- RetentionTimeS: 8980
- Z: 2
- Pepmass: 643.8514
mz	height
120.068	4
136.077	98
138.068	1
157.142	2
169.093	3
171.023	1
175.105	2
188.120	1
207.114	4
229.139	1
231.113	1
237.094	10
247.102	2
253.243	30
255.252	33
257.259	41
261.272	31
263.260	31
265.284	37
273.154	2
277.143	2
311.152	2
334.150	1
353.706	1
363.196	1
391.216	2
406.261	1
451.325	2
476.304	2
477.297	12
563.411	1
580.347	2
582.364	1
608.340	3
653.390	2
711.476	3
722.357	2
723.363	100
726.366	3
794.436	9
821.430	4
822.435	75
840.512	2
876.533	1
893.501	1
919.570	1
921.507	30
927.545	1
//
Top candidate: [Acetyl]-AM[Oxidation]VSEFLK[TMTpro]
ID confidence: 0.90
Elemental formula: C52[13C]7H96N10[15N]2O17S
Calculated monoisotopic mass: 1285.6913 Da
Bonds covered: 4 of 7
Observed mass: 1285.688 Da
Interpreted peaks: [(451.325, "y1"), (711.476, "y3"), (840.512, "y4"), (927.545, "y5")]

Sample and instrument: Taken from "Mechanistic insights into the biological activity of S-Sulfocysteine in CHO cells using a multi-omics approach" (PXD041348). Species: Cricetulus griseus. Conditions of this sample: run type: fraction series; strain: CHO-K1 GS; material: cells; extract: tryptic peptides, high pH reversed-phase fraction; fraction: fraction 2. Protein cleavage by trypsin. Mass spectrometer used: timsTOF Pro.